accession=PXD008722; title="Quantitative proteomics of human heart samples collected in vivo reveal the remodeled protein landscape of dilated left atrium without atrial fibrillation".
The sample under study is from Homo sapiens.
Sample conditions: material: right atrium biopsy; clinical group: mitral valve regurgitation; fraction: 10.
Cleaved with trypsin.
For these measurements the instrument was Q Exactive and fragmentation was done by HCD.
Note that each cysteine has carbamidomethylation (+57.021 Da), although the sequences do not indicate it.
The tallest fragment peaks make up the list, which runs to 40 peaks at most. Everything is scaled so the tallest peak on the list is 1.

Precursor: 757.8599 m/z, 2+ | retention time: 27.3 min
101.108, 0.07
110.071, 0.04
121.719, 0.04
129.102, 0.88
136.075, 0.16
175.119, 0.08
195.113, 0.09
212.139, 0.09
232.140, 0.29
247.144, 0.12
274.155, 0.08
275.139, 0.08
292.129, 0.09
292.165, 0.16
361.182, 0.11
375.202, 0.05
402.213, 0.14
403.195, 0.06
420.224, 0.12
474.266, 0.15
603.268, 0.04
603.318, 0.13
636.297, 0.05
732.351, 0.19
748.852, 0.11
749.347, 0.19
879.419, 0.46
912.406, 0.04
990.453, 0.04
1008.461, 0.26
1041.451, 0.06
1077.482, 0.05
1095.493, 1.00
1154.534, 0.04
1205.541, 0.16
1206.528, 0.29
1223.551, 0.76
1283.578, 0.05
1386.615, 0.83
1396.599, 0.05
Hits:
1) KYQSEFEEIEGR	0.99
Intensity explained: 80% | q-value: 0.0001 | Source protein: Dystrophin (DMD, P11532) | Protein's organism: Homo sapiens | Measured neutral mass: 1513.705 Da
Peak annotations: 175.119 -> y1, 232.140 -> y2, 361.182 -> y3, 474.266 -> y4, 732.351 -> y6, 879.419 -> y7, 1008.461 -> y8, 1095.493 -> y9, 1223.551 -> y10, 1386.615 -> y11, 292.165 -> b2, 420.224 -> b3, 636.297 -> b5, 912.406 -> b7, 1041.451 -> b8, 1154.534 -> b9, 1283.578 -> b10, 990.453 -> y8-H2O, 1077.482 -> y9-H2O, 1205.541 -> y10-H2O, 1206.528 -> y10-NH3, 274.155 -> b2-H2O, 275.139 -> b2-NH3, 402.213 -> b3-H2O, 403.195 -> b3-NH3, 101.108 -> a1, 748.852 -> parent-H2O++, 749.347 -> parent-NH3++, 292.129 -> int. YQ, 136.075 -> imm Y